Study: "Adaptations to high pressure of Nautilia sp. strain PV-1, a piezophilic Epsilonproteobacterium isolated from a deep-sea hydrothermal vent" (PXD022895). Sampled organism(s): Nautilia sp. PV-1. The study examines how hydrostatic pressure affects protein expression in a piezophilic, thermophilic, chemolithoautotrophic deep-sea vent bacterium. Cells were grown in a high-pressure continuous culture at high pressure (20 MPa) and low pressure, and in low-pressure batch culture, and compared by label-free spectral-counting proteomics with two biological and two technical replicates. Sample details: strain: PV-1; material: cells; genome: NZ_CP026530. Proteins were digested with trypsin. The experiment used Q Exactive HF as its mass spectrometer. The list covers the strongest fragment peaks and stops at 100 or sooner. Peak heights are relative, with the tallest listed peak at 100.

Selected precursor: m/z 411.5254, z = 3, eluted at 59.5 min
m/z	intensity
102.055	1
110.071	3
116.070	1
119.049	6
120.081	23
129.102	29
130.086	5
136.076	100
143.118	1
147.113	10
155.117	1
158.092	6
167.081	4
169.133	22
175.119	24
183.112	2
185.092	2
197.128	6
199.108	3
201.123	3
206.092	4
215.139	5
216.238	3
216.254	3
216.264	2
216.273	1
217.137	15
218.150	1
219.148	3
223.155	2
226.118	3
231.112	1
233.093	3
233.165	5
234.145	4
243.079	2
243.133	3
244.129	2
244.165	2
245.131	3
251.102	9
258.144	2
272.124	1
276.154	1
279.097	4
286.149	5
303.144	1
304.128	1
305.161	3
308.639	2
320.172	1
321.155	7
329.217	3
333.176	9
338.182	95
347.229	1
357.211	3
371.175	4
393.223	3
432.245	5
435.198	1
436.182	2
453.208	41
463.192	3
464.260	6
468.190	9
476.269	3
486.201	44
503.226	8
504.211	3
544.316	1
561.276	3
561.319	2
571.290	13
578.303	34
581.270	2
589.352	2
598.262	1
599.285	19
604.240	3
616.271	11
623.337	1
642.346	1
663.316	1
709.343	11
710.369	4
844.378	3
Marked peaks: 175.12 y1 +R, 338.18 y2 +Y, 453.21 y3 +D, 616.27 y4 +Y, 308.64 y4^2+, 844.38 y6 +DI, 504.21 b4, 158.09 y1-NH3, 320.17 y2-H2O, 321.16 y2-NH3, 435.20 y3-H2O, 436.18 y3-NH3, 598.26 y4-H2O, 243.08 b2-H2O, 371.18 b3-H2O, 486.20 b4-H2O, 599.29 b5-H2O, 102.06 a1, 233.09 a2, 244.13 internal-KD, 251.10 internal-YD-CO, 279.10 internal-YD, 357.21 internal-KDI, 136.08 Imm-Y
First choice: EMKDIYDYR
Confidence: secure, 99%
Modifications: none
Elemental formula: C54H81N13O18S
Mass error: +0.0 ppm
Share of listed intensity explained: 55%
Bonds covered: 6 of 8
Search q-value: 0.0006
Protein: Cytochrome c-552/4 domain-containing protein (NAMH_1280, B9L5N5)
Observed mass: 1231.554 Da